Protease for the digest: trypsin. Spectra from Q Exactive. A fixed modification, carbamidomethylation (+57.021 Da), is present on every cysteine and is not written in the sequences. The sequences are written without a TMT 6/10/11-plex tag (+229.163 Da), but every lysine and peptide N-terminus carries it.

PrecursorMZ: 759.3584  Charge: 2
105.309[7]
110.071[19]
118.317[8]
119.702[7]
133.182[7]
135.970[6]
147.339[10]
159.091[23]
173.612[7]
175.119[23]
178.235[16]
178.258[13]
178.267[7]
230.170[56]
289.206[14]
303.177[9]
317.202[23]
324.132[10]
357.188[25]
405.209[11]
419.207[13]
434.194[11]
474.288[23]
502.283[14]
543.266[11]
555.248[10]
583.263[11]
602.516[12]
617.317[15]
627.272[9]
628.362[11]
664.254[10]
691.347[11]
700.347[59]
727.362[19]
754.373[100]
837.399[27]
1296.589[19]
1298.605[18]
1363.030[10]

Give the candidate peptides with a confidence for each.
SANM(+15.99)DHWQQR
Confidence: 0.99
Not ruled out: none

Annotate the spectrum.
110.07: imm. H, 159.09: imm. W, 175.12: y1, 230.17: intact tag, 289.21: a1, 303.18: y2, 317.20: b1, 474.29: a3, 502.28: b3, 617.32: y4, 700.35: b5-CH4SO, 727.36: parent-CH4SO²⁺, 754.37: y5, 837.40: b6-CH4SO

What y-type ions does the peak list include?
y1, y2, y4 and y5.

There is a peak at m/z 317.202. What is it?
The ion b1 gives the peak at m/z 317.202; it corresponds to the first residue (S), charge 1+.

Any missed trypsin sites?
None present.

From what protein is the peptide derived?
Methionine adenosyltransferase 2 subunit beta (MAT2B, Q9NZL9), residues 210 to 219.